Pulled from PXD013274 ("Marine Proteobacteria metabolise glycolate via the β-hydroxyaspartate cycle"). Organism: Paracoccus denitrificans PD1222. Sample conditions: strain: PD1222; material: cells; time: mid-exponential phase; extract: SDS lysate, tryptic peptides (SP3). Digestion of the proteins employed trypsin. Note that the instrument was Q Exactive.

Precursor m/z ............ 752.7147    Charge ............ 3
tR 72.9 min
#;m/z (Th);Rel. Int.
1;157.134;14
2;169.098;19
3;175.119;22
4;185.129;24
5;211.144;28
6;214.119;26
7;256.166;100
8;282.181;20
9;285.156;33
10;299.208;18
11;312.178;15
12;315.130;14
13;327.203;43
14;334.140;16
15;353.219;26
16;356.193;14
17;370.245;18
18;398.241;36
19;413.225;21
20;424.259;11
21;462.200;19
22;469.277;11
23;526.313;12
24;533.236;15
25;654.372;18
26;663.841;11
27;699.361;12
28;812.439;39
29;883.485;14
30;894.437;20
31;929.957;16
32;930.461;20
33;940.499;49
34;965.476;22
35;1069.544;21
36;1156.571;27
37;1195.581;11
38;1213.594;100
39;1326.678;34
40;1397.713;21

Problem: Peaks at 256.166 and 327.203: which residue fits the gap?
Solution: Observed 71.037, residue mass 71.037, matched to alanine (A).

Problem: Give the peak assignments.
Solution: 175.119 = y_1; 312.178 = y_2; 413.225 = y_3; 526.313 = y_4; 654.372 = y_6; 812.439 = y_8; 883.485 = y_9; 940.499 = y_10; 1069.544 = y_11; 1156.571 = y_12; 1213.594 = y_13; 1326.678 = y_14; 663.841 = y_14++; 1397.713 = y_15; 699.361 = y_15++; 894.437 = y_19++; 929.957 = y_20++; 965.476 = y_21++; 256.166 = b_3; 327.203 = b_4; 398.241 = b_5; 469.277 = b_6; 930.461 = b_11; 1195.581 = y_13-H2O; 299.208 = a_4; 370.245 = a_5; 157.134 = internal AL-CO; 185.129 = internal AL; 214.119 = internal AAA; 315.130 = internal AGAD; 334.140 = internal ADF

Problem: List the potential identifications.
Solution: AALAAAGADFALGSEGAGTGALTHR
Match confidence: 0.99